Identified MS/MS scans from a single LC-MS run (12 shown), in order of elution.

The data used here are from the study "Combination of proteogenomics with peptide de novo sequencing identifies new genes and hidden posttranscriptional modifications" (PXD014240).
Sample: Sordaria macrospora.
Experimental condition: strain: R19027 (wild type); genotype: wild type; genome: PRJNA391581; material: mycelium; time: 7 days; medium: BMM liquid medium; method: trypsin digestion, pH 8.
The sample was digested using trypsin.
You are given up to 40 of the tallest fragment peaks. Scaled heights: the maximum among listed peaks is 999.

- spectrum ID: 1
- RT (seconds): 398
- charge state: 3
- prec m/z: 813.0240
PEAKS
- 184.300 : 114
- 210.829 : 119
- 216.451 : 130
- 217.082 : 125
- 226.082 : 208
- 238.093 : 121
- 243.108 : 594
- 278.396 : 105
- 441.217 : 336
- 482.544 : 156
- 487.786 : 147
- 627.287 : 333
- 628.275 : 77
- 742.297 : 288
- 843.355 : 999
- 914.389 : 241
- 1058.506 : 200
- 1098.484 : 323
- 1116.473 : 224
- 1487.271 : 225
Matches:
- NQSGSSQIKM[Oxidation]EDTTATDADHER (prob. 90%)
Theoretical neutral mass: 2436.0459 Da
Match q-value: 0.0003
Peaks accounted for:
441.217 y3
627.287 y5
742.297 y6
843.355 y7
914.389 y8
1116.473 y10
243.108 b2
1098.484 y10-H2O
226.082 b2-NH3
217.082 internal DT

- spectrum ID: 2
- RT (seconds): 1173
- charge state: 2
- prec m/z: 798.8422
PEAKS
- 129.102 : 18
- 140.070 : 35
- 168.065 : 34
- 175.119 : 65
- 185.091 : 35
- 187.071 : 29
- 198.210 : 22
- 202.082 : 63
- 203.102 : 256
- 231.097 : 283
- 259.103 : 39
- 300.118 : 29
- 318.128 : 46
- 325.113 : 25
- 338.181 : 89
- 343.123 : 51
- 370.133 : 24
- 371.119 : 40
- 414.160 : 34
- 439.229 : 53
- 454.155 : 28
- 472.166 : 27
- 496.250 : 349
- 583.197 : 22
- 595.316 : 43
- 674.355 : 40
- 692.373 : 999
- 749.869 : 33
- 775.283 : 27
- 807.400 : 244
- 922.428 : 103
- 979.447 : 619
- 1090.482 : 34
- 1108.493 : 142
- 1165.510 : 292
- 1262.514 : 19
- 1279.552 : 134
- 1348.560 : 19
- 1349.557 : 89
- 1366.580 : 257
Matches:
- TESNGEGDDPVGTYR (prob. 99%)
Theoretical neutral mass: 1595.6700 Da
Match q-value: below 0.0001
Peaks accounted for:
175.119 y1
338.181 y2
439.229 y3
496.250 y4
595.316 y5
692.373 y6
807.400 y7
922.428 y8
979.447 y9
1108.493 y10
1165.510 y11
1279.552 y12
1366.580 y13
231.097 b2
318.128 b3
674.355 y6-H2O
1090.482 y10-H2O
1262.514 y12-NH3
1348.560 y13-H2O
1349.557 y13-NH3
300.118 b3-H2O
414.160 b4-H2O
472.166 b5-NH3
203.102 a2
187.071 internal GE
202.082 internal SN
259.103 internal SNG

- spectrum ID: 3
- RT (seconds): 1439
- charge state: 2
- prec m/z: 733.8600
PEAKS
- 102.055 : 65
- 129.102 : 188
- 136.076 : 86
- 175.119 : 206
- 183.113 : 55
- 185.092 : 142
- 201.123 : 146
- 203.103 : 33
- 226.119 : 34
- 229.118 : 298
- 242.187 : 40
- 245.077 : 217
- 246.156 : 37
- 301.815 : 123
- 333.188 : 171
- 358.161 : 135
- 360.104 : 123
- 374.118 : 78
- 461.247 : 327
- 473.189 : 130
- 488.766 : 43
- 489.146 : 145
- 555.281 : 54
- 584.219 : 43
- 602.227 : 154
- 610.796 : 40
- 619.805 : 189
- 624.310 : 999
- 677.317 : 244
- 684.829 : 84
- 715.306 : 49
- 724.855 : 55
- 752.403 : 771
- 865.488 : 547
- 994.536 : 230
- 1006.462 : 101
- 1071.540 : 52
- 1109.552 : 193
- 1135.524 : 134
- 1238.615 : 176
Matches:
- LDEDELKYQSAR (prob. 99%)
Theoretical neutral mass: 1465.7049 Da
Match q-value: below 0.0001
Peaks accounted for:
175.119 y1
246.156 y2
333.188 y3
461.247 y4
624.310 y5
752.403 y6
865.488 y7
994.536 y8
1109.552 y9
555.281 y9 2+
1238.615 y10
619.805 y10 2+
677.317 y11 2+
229.118 b2
358.161 b3
473.189 b4
602.227 b5
715.306 b6
1006.462 b8
488.766 y8-H2O 2+
610.796 y10-H2O 2+
584.219 b5-H2O
201.123 a2
724.855 precursor-H2O 2+
242.187 internal LK
245.077 internal DE
360.104 internal DED
374.118 internal EDE
489.146 internal DEDE
102.055 immonium E
136.076 immonium Y

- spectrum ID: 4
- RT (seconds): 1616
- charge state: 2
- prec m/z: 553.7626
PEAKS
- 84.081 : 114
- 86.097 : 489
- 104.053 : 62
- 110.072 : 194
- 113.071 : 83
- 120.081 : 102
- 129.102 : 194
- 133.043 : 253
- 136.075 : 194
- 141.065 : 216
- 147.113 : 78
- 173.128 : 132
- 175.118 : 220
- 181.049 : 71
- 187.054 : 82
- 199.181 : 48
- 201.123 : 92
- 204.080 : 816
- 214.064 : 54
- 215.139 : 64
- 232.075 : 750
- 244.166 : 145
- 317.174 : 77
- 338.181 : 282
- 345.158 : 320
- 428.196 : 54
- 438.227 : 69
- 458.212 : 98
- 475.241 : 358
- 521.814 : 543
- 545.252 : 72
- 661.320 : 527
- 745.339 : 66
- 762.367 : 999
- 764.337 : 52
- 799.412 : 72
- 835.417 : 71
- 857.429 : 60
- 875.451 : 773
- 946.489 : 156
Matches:
- C[Carbamidomethyl]ALTWHYR (prob. 99%)
Theoretical neutral mass: 1105.5127 Da
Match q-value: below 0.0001
Peaks accounted for:
175.118 y1
338.181 y2
475.241 y3
661.320 y4
762.367 y5
875.451 y6
438.227 y6 2+
946.489 y7
232.075 b2
345.158 b3
458.212 y3-NH3
745.339 y5-NH3
214.064 b2-H2O
428.196 b4-H2O
133.043 a1
204.080 a2
545.252 precursor-NH3 2+
215.139 internal LT
86.097 immonium L/I
110.072 immonium H
136.075 immonium Y

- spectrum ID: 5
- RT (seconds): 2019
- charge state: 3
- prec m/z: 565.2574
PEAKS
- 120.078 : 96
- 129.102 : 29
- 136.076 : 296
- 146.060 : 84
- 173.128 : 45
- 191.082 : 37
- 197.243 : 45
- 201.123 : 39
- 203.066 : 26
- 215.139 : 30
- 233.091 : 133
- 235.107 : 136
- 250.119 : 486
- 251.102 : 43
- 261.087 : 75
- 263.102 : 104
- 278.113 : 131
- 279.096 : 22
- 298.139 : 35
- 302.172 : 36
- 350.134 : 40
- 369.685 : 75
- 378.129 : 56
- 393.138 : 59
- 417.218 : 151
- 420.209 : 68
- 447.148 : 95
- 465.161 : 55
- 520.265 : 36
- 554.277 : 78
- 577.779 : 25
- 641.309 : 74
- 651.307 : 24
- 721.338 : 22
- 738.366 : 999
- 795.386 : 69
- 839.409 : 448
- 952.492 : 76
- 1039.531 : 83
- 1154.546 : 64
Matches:
- NYDFDSITPSHGQGR (prob. 99%)
Theoretical neutral mass: 1692.7492 Da
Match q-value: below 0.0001
Peaks accounted for:
417.218 y4
554.277 y5
641.309 y6
738.366 y7
369.685 y7 2+
839.409 y8
420.209 y8 2+
952.492 y9
1039.531 y10
520.265 y10 2+
1154.546 y11
577.779 y11 2+
651.307 y12 2+
278.113 b2
393.138 b3
721.338 y7-NH3
261.087 b2-NH3
250.119 a2
173.128 internal SI-CO
201.123 internal SI
203.066 internal DS
215.139 internal IT
235.107 internal DF-CO
251.102 internal YD-CO
263.102 internal DF
279.096 internal YD
302.172 internal SIT
350.134 internal FDS
378.129 internal DFD
465.161 internal DFDS
120.078 immonium F
136.076 immonium Y

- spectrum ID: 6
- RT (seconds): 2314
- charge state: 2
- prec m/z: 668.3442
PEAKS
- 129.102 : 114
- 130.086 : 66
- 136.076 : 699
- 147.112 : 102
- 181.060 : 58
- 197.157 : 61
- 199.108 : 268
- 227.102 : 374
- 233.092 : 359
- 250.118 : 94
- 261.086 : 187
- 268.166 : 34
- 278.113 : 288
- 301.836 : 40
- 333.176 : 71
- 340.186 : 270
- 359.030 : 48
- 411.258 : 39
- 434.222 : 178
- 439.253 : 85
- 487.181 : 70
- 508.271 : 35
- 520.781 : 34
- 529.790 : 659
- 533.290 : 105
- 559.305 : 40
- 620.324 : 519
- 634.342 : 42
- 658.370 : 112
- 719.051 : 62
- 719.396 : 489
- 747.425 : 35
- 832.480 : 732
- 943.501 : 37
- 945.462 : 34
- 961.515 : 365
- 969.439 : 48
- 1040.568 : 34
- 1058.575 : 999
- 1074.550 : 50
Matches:
- YNPELVSVTGEK (prob. 99%)
Theoretical neutral mass: 1334.6718 Da
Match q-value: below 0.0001
Peaks accounted for:
147.112 y1
333.176 y3
434.222 y4
533.290 y5
620.324 y6
719.396 y7
832.480 y8
961.515 y9
1058.575 y10
529.790 y10 2+
278.113 b2
129.102 y1-H2O
130.086 y1-NH3
943.501 y9-H2O
1040.568 y10-H2O
520.781 y10-H2O 2+
261.086 b2-NH3
487.181 b4-NH3
250.118 a2
199.108 internal PE-CO
227.102 internal PE
340.186 internal PEL
439.253 internal PELV
136.076 immonium Y

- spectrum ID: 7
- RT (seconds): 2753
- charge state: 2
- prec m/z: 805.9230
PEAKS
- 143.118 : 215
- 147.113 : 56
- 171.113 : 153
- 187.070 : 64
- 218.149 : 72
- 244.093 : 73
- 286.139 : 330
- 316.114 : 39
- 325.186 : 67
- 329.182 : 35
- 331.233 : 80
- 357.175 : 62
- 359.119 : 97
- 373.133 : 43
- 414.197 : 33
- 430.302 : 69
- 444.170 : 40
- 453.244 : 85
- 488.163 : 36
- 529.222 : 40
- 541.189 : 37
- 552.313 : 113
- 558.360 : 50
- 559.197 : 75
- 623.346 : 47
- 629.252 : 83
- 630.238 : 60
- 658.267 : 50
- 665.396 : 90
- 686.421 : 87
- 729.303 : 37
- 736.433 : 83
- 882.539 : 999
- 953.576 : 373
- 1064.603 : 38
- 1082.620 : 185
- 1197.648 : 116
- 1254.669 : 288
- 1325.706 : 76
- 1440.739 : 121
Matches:
- AVDAGDEAPVQQVLAK (prob. 99%)
Theoretical neutral mass: 1609.8312 Da
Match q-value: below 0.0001
Peaks accounted for:
147.113 y1
218.149 y2
331.233 y3
430.302 y4
558.360 y5
686.421 y6
882.539 y8
953.576 y9
1082.620 y10
1197.648 y11
1254.669 y12
1325.706 y13
1440.739 y14
171.113 b2
286.139 b3
357.175 b4
414.197 b5
529.222 b6
658.267 b7
729.303 b8
1064.603 y10-H2O
143.118 a2
329.182 a4
187.070 internal DA
244.093 internal DAG
316.114 internal DEA
325.186 internal PVQ
359.119 internal DAGD
373.133 internal AGDE
453.244 internal PVQQ
552.313 internal PVQQV
665.396 internal PVQQVL

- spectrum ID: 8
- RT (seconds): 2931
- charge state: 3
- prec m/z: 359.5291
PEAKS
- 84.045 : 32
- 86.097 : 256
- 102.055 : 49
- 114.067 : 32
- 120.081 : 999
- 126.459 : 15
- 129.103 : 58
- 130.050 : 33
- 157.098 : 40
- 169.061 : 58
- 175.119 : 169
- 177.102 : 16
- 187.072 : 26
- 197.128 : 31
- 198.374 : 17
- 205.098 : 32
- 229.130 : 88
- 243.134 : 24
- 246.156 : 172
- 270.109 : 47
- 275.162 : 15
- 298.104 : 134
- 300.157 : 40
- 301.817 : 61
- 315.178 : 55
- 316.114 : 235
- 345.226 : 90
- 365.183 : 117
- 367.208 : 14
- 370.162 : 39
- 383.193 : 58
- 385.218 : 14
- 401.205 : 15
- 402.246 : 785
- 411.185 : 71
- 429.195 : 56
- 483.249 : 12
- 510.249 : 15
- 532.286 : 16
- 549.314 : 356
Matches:
- EGELVFGVAR (prob. 99%)
Theoretical neutral mass: 1075.5662 Da
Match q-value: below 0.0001
Peaks accounted for:
175.119 y1
246.156 y2
345.226 y3
402.246 y4
549.314 y5
275.162 y5 2+
187.072 b2
316.114 b3
429.195 b4
229.130 y2-NH3
385.218 y4-NH3
532.286 y5-NH3
169.061 b2-H2O
298.104 b3-H2O
411.185 b4-H2O
102.055 a1
401.205 a4
129.103 internal GV-CO
157.098 internal GV
177.102 internal FG-CO
205.098 internal FG
243.134 internal EL
300.157 internal GEL
84.045 immonium E-H2O
86.097 immonium L/I
120.081 immonium F

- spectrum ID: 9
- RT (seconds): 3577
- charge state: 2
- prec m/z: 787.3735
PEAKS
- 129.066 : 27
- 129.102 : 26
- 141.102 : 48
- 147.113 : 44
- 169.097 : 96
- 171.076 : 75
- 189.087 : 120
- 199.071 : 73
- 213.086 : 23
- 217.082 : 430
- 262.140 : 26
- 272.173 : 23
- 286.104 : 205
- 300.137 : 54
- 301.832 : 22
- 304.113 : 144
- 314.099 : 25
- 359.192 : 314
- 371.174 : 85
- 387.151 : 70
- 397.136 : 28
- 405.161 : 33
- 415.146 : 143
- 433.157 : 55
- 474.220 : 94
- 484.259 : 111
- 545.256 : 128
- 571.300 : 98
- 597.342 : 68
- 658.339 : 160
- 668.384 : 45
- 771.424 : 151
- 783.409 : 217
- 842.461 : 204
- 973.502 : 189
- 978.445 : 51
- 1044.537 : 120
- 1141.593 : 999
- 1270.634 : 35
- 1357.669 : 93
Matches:
- TDSEPAMALLADPDK (prob. 99%)
Theoretical neutral mass: 1572.7341 Da
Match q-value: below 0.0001
Peaks accounted for:
147.113 y1
262.140 y2
359.192 y3
474.220 y4
545.256 y5
658.339 y6
771.424 y7
842.461 y8
973.502 y9
1044.537 y10
1141.593 y11
571.300 y11 2+
1270.634 y12
1357.669 y13
217.082 b2
304.113 b3
433.157 b4
129.102 y1-H2O
199.071 b2-H2O
286.104 b3-H2O
415.146 b4-H2O
189.087 a2
405.161 a4
141.102 internal PA-CO
169.097 internal PA
213.086 internal DP
300.137 internal PAM
371.174 internal PAMA
484.259 internal PAMAL
597.342 internal PAMALL

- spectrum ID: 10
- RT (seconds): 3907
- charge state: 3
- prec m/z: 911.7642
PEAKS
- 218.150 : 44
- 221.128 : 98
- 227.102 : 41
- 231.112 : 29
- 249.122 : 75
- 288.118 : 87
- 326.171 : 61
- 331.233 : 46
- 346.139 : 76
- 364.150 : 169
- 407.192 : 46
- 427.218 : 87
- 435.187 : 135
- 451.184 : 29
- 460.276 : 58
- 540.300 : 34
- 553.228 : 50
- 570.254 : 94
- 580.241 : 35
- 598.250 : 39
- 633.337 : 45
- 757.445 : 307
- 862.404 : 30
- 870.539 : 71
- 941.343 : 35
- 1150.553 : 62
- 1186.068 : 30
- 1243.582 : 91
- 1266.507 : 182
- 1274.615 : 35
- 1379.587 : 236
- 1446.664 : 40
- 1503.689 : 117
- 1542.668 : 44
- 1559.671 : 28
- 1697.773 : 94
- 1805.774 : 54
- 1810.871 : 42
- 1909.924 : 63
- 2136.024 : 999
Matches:
- FTDAYPEVIGHGGDEC[Carbamidomethyl]DIPTVEIAK (prob. 99%)
Theoretical neutral mass: 2732.2640 Da
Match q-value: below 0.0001
Peaks accounted for:
218.150 y2
331.233 y3
460.276 y4
757.445 y7
1446.664 y13
1503.689 y14
1697.773 y16
1810.871 y17
1909.924 y18
2136.024 y20
249.122 b2
364.150 b3
435.187 b4
598.250 b5
231.112 b2-H2O
346.139 b3-H2O
580.241 b5-H2O
221.128 a2
407.192 a4
570.254 a5
227.102 internal PE
288.118 internal TDA
326.171 internal PEV
427.218 internal DIPT
451.184 internal TDAY
540.300 internal PTVEI
633.337 internal PEVIGH

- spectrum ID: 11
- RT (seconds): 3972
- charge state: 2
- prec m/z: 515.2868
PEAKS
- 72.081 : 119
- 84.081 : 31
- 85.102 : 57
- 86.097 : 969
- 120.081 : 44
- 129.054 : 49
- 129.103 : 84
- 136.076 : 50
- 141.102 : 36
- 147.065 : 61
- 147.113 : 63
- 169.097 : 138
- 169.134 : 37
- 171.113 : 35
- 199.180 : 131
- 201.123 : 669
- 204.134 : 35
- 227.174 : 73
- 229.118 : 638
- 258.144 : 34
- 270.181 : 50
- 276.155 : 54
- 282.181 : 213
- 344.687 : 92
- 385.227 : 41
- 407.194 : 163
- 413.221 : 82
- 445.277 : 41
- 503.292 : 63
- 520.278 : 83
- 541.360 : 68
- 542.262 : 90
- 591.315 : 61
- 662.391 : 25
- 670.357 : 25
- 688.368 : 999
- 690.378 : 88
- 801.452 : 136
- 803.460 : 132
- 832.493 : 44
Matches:
- DLIPAIMEK (prob. 99%)
Theoretical neutral mass: 1028.5576 Da
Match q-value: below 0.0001
Peaks accounted for:
147.113 y1
276.155 y2
407.194 y3
520.278 y4
591.315 y5
688.368 y6
344.687 y6 2+
801.452 y7
229.118 b2
129.103 y1-H2O
258.144 y2-H2O
670.357 y6-H2O
201.123 a2
141.102 internal PA-CO
169.097 internal PA
199.180 internal LI-CO
227.174 internal LI
282.181 internal IPA
413.221 internal PAIM
542.262 internal PAIME
84.081 immonium K-NH3
86.097 immonium L/I

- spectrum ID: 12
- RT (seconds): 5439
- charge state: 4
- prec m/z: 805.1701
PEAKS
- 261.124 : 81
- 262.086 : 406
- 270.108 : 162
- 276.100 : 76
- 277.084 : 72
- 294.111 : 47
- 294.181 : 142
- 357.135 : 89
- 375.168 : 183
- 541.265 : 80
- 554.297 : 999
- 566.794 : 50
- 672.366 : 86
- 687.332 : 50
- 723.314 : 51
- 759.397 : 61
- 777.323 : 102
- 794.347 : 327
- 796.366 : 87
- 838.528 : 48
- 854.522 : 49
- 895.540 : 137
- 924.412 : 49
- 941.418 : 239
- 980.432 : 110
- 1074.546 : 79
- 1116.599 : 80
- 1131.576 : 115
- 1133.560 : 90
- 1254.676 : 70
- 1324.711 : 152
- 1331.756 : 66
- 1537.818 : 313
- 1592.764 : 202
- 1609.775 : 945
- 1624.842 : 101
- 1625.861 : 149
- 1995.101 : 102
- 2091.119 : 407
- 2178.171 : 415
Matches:
- NM[Oxidation]IYGAGAFVSPGDSLAIIAHHAQLIPYFK (prob. 90%)
Theoretical neutral mass: 3216.6430 Da
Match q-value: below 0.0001
Peaks accounted for:
294.181 y2
554.297 y4
1324.711 y11
2091.119 y19
2178.171 y20
262.086 b2
375.168 b3
723.314 b7
794.347 b8
941.418 b9
777.323 b8-NH3
261.124 internal M[Oxidation]I
270.108 internal PGD